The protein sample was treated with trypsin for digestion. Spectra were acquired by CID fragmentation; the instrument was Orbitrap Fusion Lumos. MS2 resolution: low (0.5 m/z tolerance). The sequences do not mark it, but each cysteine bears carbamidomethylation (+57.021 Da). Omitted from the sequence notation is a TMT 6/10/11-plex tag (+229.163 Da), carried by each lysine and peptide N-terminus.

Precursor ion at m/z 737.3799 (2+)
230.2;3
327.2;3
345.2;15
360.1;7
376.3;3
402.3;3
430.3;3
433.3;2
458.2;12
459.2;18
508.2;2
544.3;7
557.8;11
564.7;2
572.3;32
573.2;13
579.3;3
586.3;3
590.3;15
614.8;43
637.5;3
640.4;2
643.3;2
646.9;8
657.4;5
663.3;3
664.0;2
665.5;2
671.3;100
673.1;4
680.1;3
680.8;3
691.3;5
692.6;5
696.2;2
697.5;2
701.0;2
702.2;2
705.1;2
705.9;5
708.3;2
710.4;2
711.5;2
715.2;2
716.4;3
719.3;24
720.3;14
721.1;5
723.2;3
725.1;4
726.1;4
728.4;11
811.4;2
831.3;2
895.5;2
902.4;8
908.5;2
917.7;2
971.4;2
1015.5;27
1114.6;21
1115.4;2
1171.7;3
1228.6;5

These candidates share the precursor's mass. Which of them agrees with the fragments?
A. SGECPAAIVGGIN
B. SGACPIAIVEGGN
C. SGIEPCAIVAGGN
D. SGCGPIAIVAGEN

Option A.

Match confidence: 99%
Fragment ions: 360.1 is y4, 459.2 is y5, 572.3 is y6, 573.2 is y6 13C, 663.3 is b4, 728.4 is precursor-H2O^2, 811.4 is y9, 831.3 is b6, 902.4 is b7, 971.4 is y10, 1015.5 is b8, 1114.6 is b9, 1171.7 is b10, 1228.6 is b11